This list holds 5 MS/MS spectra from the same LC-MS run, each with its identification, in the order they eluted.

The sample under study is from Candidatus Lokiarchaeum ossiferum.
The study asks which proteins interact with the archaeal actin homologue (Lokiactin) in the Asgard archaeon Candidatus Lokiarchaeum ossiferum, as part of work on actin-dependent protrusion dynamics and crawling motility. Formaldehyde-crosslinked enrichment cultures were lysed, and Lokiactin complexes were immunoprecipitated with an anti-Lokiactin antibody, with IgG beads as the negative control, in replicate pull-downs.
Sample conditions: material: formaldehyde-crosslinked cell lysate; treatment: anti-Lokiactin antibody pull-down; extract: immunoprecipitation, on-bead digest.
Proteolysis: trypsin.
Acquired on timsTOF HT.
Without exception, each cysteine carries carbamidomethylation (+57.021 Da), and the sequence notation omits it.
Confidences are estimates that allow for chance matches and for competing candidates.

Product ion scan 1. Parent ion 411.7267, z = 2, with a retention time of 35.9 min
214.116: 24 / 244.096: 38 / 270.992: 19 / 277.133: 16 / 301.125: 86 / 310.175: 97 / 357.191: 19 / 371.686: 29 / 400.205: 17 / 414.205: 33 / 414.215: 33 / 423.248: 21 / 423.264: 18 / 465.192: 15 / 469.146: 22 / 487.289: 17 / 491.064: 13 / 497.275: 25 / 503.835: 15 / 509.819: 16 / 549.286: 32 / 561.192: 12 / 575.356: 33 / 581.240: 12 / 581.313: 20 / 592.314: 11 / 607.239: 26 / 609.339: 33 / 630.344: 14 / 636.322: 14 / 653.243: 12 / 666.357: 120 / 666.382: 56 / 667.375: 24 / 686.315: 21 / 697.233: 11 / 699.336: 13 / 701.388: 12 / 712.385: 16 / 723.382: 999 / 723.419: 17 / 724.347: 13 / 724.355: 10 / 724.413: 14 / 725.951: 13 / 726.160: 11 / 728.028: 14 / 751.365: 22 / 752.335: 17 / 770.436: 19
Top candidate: VGGWLYK 0.99
Peak annotations:
214.116: 24 [b(3)] / 244.096: 38 [n/a] / 270.992: 19 [n/a] / 277.133: 16 [n/a] / 301.125: 86 [n/a] / 310.175: 97 [y(2)] / 357.191: 19 [internal-GWL] / 371.686: 29 [n/a] / 400.205: 17 [b(4)] / 414.205: 33 [n/a] / 414.215: 33 [internal-GGWL] / 423.248: 21 [n/a] / 423.264: 18 [y(3)] / 465.192: 15 [n/a] / 469.146: 22 [n/a] / 487.289: 17 [n/a] / 491.064: 13 [n/a] / 497.275: 25 [n/a] / 503.835: 15 [n/a] / 509.819: 16 [n/a] / 549.286: 32 [n/a] / 561.192: 12 [n/a] / 575.356: 33 [n/a] / 581.240: 12 [n/a] / 581.313: 20 [n/a] / 592.314: 11 [y(4)-NH3] / 607.239: 26 [n/a] / 609.339: 33 [y(4)] / 630.344: 14 [n/a] / 636.322: 14 [n/a] / 653.243: 12 [n/a] / 666.357: 120 [y(5)] / 666.382: 56 [n/a] / 667.375: 24 [n/a] / 686.315: 21 [n/a] / 697.233: 11 [n/a] / 699.336: 13 [n/a] / 701.388: 12 [n/a] / 712.385: 16 [n/a] / 723.382: 999 [y(6)] / 723.419: 17 [n/a] / 724.347: 13 [n/a] / 724.355: 10 [n/a] / 724.413: 14 [n/a] / 725.951: 13 [n/a] / 726.160: 11 [n/a] / 728.028: 14 [n/a] / 751.365: 22 [n/a] / 752.335: 17 [n/a] / 770.436: 19 [n/a]

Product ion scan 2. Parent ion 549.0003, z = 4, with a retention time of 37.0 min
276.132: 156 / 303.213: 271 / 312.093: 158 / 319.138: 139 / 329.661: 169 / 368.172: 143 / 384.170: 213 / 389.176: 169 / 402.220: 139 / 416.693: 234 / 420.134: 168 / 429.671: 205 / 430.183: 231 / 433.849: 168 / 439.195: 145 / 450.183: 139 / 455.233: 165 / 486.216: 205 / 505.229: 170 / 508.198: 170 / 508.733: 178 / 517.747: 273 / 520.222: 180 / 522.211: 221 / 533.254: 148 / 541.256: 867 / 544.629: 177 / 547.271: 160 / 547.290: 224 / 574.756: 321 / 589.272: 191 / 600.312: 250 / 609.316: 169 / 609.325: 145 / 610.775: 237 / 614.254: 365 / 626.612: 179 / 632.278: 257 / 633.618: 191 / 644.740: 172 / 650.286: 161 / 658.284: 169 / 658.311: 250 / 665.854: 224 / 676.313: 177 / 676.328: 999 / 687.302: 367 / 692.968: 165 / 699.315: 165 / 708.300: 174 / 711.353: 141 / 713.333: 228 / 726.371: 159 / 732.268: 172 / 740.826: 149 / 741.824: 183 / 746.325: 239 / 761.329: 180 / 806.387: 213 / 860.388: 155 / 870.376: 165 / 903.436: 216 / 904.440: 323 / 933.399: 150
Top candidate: VEAHFEFNADEDIEEDRK 0.90
Peak annotations:
276.132: 156 [n/a] / 303.213: 271 [y(2)] / 312.093: 158 [n/a] / 319.138: 139 [n/a] / 329.661: 169 [y(5)-H2O++] / 368.172: 143 [n/a] / 384.170: 213 [n/a] / 389.176: 169 [n/a] / 402.220: 139 [n/a] / 416.693: 234 [n/a] / 420.134: 168 [n/a] / 429.671: 205 [n/a] / 430.183: 231 [n/a] / 433.849: 168 [n/a] / 439.195: 145 [n/a] / 450.183: 139 [n/a] / 455.233: 165 [n/a] / 486.216: 205 [n/a] / 505.229: 170 [n/a] / 508.198: 170 [n/a] / 508.733: 178 [y(8)-NH3++] / 517.747: 273 [n/a] / 520.222: 180 [n/a] / 522.211: 221 [n/a] / 533.254: 148 [n/a] / 541.256: 867 [n/a] / 544.629: 177 [n/a] / 547.271: 160 [n/a] / 547.290: 224 [y(4)] / 574.756: 321 [y(9)++] / 589.272: 191 [n/a] / 600.312: 250 [n/a] / 609.316: 169 [n/a] / 609.325: 145 [n/a] / 610.775: 237 [n/a] / 614.254: 365 [n/a] / 626.612: 179 [n/a] / 632.278: 257 [n/a] / 633.618: 191 [n/a] / 644.740: 172 [n/a] / 650.286: 161 [n/a] / 658.284: 169 [y(11)-H2O++] / 658.311: 250 [y(5)-H2O] / 665.854: 224 [n/a] / 676.313: 177 [n/a] / 676.328: 999 [y(5)] / 687.302: 367 [n/a] / 692.968: 165 [n/a] / 699.315: 165 [n/a] / 708.300: 174 [n/a] / 711.353: 141 [n/a] / 713.333: 228 [b(6)] / 726.371: 159 [n/a] / 732.268: 172 [n/a] / 740.826: 149 [y(12)++] / 741.824: 183 [n/a] / 746.325: 239 [n/a] / 761.329: 180 [n/a] / 806.387: 213 [n/a] / 860.388: 155 [b(7)] / 870.376: 165 [y(14)-NH3++] / 903.436: 216 [n/a] / 904.440: 323 [y(7)] / 933.399: 150 [n/a]

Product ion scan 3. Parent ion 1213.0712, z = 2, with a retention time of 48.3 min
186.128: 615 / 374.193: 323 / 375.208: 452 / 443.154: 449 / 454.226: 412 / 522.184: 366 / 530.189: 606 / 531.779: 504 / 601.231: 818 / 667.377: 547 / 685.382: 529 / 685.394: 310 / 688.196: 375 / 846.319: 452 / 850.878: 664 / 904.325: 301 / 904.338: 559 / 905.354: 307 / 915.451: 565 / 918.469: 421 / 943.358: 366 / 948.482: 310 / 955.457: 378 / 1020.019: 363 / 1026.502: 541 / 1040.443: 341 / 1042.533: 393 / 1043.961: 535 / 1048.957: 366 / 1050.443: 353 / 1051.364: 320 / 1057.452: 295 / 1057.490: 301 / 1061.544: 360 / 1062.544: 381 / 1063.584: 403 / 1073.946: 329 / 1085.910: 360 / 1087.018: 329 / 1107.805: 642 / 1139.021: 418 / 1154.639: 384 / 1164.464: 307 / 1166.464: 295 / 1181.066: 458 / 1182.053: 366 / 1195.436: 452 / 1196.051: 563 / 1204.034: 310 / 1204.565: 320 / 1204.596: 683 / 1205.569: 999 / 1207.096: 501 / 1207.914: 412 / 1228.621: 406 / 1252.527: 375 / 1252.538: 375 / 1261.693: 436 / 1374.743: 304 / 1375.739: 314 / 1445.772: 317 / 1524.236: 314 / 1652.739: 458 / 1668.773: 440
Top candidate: STGKPTLYNVSLIM[Oxidation]SDTASTCY 0.90
Peak annotations:
186.128: 615 [n/a] / 374.193: 323 [n/a] / 375.208: 452 [n/a] / 443.154: 449 [y(3)] / 454.226: 412 [b(5)-NH3] / 522.184: 366 [n/a] / 530.189: 606 [y(4)] / 531.779: 504 [n/a] / 601.231: 818 [y(5)] / 667.377: 547 [b(7)-H2O] / 685.382: 529 [b(7)] / 685.394: 310 [n/a] / 688.196: 375 [n/a] / 846.319: 452 [n/a] / 850.878: 664 [n/a] / 904.325: 301 [n/a] / 904.338: 559 [y(8)] / 905.354: 307 [n/a] / 915.451: 565 [n/a] / 918.469: 421 [n/a] / 943.358: 366 [n/a] / 948.482: 310 [b(18)++] / 955.457: 378 [n/a] / 1020.019: 363 [n/a] / 1026.502: 541 [n/a] / 1040.443: 341 [n/a] / 1042.533: 393 [b(20)++] / 1043.961: 535 [n/a] / 1048.957: 366 [n/a] / 1050.443: 353 [n/a] / 1051.364: 320 [y(9)] / 1057.452: 295 [n/a] / 1057.490: 301 [n/a] / 1061.544: 360 [b(10)] / 1062.544: 381 [b(10) isotope] / 1063.584: 403 [n/a] / 1073.946: 329 [n/a] / 1085.910: 360 [n/a] / 1087.018: 329 [n/a] / 1107.805: 642 [n/a] / 1139.021: 418 [n/a] / 1154.639: 384 [n/a] / 1164.464: 307 [y(10)] / 1166.464: 295 [n/a] / 1181.066: 458 [precursor-CH4SO++] / 1182.053: 366 [n/a] / 1195.436: 452 [n/a] / 1196.051: 563 [n/a] / 1204.034: 310 [n/a] / 1204.565: 320 [precursor-NH3++] / 1204.596: 683 [n/a] / 1205.569: 999 [n/a] / 1207.096: 501 [n/a] / 1207.914: 412 [n/a] / 1228.621: 406 [n/a] / 1252.527: 375 [n/a] / 1252.538: 375 [n/a] / 1261.693: 436 [b(12)] / 1374.743: 304 [b(13)] / 1375.739: 314 [b(13) isotope] / 1445.772: 317 [n/a] / 1524.236: 314 [n/a] / 1652.739: 458 [n/a] / 1668.773: 440 [n/a]

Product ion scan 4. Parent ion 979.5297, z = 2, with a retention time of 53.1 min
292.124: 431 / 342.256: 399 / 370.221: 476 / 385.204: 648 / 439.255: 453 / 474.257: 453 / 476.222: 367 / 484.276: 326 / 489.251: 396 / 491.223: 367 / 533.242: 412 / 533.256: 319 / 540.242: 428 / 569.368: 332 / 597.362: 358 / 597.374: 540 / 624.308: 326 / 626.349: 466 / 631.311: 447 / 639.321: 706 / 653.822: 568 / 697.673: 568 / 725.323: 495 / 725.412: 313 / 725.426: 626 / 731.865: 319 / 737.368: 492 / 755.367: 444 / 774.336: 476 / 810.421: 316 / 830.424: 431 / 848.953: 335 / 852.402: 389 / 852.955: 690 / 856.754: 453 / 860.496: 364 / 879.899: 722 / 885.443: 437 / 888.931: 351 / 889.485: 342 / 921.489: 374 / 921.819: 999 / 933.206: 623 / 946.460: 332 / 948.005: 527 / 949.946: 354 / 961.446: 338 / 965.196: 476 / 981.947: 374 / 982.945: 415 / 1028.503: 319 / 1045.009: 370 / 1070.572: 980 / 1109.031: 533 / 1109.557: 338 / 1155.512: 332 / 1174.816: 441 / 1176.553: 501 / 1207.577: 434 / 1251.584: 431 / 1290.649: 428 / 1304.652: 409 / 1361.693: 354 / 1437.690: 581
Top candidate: VGVEVLGAYPEEVVIQEK 0.90
Peak annotations:
292.124: 431 [n/a] / 342.256: 399 [n/a] / 370.221: 476 [n/a] / 385.204: 648 [b(4)] / 439.255: 453 [n/a] / 474.257: 453 [n/a] / 476.222: 367 [n/a] / 484.276: 326 [b(5)] / 489.251: 396 [n/a] / 491.223: 367 [n/a] / 533.242: 412 [n/a] / 533.256: 319 [n/a] / 540.242: 428 [n/a] / 569.368: 332 [a(6)] / 597.362: 358 [b(6)] / 597.374: 540 [n/a] / 624.308: 326 [n/a] / 626.349: 466 [n/a] / 631.311: 447 [n/a] / 639.321: 706 [n/a] / 653.822: 568 [n/a] / 697.673: 568 [n/a] / 725.323: 495 [n/a] / 725.412: 313 [n/a] / 725.426: 626 [b(8)] / 731.865: 319 [n/a] / 737.368: 492 [n/a] / 755.367: 444 [n/a] / 774.336: 476 [n/a] / 810.421: 316 [n/a] / 830.424: 431 [n/a] / 848.953: 335 [n/a] / 852.402: 389 [n/a] / 852.955: 690 [n/a] / 856.754: 453 [n/a] / 860.496: 364 [n/a] / 879.899: 722 [n/a] / 885.443: 437 [n/a] / 888.931: 351 [n/a] / 889.485: 342 [n/a] / 921.489: 374 [y(17)-NH3++] / 921.819: 999 [n/a] / 933.206: 623 [n/a] / 946.460: 332 [n/a] / 948.005: 527 [n/a] / 949.946: 354 [n/a] / 961.446: 338 [n/a] / 965.196: 476 [n/a] / 981.947: 374 [n/a] / 982.945: 415 [n/a] / 1028.503: 319 [n/a] / 1045.009: 370 [n/a] / 1070.572: 980 [y(9)] / 1109.031: 533 [n/a] / 1109.557: 338 [n/a] / 1155.512: 332 [n/a] / 1174.816: 441 [n/a] / 1176.553: 501 [n/a] / 1207.577: 434 [n/a] / 1251.584: 431 [n/a] / 1290.649: 428 [n/a] / 1304.652: 409 [y(11)] / 1361.693: 354 [y(12)] / 1437.690: 581 [n/a]

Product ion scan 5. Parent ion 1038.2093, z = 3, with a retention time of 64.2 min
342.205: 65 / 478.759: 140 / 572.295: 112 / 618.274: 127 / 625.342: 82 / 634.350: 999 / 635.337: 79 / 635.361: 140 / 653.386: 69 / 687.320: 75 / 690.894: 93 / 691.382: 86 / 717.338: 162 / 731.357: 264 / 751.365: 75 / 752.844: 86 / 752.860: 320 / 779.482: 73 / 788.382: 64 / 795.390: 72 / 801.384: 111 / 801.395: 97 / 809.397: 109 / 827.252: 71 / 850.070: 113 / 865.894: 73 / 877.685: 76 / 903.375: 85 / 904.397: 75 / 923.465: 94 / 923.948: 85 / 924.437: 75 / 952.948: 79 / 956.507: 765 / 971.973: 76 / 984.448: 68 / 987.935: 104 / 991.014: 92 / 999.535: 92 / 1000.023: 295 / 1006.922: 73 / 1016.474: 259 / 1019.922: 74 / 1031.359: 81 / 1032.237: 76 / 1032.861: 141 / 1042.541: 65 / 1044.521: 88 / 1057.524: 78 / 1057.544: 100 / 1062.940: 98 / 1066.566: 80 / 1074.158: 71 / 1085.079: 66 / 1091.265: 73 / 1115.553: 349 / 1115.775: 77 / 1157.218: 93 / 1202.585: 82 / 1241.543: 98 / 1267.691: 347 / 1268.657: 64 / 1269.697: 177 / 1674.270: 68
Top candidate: ISELEDTDIVSSNTLDLPLTPLDENLQK 0.90
Peak annotations:
342.205: 65 [internal-LDL] / 478.759: 140 [y(8)++] / 572.295: 112 [b(5)] / 618.274: 127 [n/a] / 625.342: 82 [y(11)-H2O++] / 634.350: 999 [y(11)++] / 635.337: 79 [n/a] / 635.361: 140 [n/a] / 653.386: 69 [n/a] / 687.320: 75 [b(6)] / 690.894: 93 [y(12)++] / 691.382: 86 [n/a] / 717.338: 162 [n/a] / 731.357: 264 [n/a] / 751.365: 75 [n/a] / 752.844: 86 [n/a] / 752.860: 320 [n/a] / 779.482: 73 [n/a] / 788.382: 64 [b(7)] / 795.390: 72 [n/a] / 801.384: 111 [n/a] / 801.395: 97 [n/a] / 809.397: 109 [n/a] / 827.252: 71 [n/a] / 850.070: 113 [n/a] / 865.894: 73 [n/a] / 877.685: 76 [n/a] / 903.375: 85 [n/a] / 904.397: 75 [n/a] / 923.465: 94 [n/a] / 923.948: 85 [n/a] / 924.437: 75 [n/a] / 952.948: 79 [n/a] / 956.507: 765 [y(8)] / 971.973: 76 [n/a] / 984.448: 68 [n/a] / 987.935: 104 [n/a] / 991.014: 92 [y(18)-NH3++] / 999.535: 92 [y(18)++] / 1000.023: 295 [n/a] / 1006.922: 73 [n/a] / 1016.474: 259 [b(9)] / 1019.922: 74 [n/a] / 1031.359: 81 [n/a] / 1032.237: 76 [n/a] / 1032.861: 141 [n/a] / 1042.541: 65 [n/a] / 1044.521: 88 [n/a] / 1057.524: 78 [n/a] / 1057.544: 100 [y(9)] / 1062.940: 98 [n/a] / 1066.566: 80 [n/a] / 1074.158: 71 [n/a] / 1085.079: 66 [n/a] / 1091.265: 73 [n/a] / 1115.553: 349 [b(10)] / 1115.775: 77 [n/a] / 1157.218: 93 [n/a] / 1202.585: 82 [b(11)] / 1241.543: 98 [n/a] / 1267.691: 347 [y(11)] / 1268.657: 64 [n/a] / 1269.697: 177 [n/a] / 1674.270: 68 [n/a]